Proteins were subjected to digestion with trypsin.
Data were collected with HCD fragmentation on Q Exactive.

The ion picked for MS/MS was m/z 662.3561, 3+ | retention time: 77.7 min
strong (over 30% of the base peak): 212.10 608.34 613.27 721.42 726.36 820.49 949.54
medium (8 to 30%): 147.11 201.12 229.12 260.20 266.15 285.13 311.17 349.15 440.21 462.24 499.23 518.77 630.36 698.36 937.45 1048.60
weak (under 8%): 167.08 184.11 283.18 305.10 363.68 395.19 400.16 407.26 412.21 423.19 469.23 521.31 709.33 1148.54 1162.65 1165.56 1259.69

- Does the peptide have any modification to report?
  No.

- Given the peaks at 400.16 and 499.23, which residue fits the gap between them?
  That is a gap of 99.07, so it matches valine (V) (residue mass 99.07).

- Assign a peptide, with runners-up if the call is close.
  HFDVNLPNVEVISNFLK
Confidence: 0.99

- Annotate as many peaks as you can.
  {"147.11": "y1+", "184.11": "int PN-CO", "201.12": "int IS", "212.10": "int PN", "229.12": "int VE", "260.20": "y2+", "285.13": "b2+", "311.17": "int PNV", "349.15": "int SNF", "363.68": "b6++", "400.16": "b3+", "407.26": "y3+", "412.21": "b7++", "440.21": "int PNVE", "462.24": "int ISNF", "469.23": "b8++", "499.23": "b4+", "518.77": "b9++", "521.31": "y4+", "608.34": "y5+", "613.27": "b5+", "630.36": "y11++", "698.36": "a6+", "709.33": "b6-NH3+", "721.42": "y6+", "726.36": "b6+", "820.49": "y7+", "937.45": "b8+", "949.54": "y8+", "1048.60": "y9+", "1148.54": "b10-NH3+", "1162.65": "y10+", "1165.56": "b10+", "1259.69": "y11+"}

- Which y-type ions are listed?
  y1, y2, y3, y4, y5, y6, y7, y8, y9, y10 and y11.

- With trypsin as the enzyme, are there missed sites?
  Count: 0.

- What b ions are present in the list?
  b2, b3, b4, b5, b6, b7, b8, b9 and b10.

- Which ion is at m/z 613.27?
  At m/z 613.27: b5+, corresponding to the first 5 residues (HFDVN), charge 1+.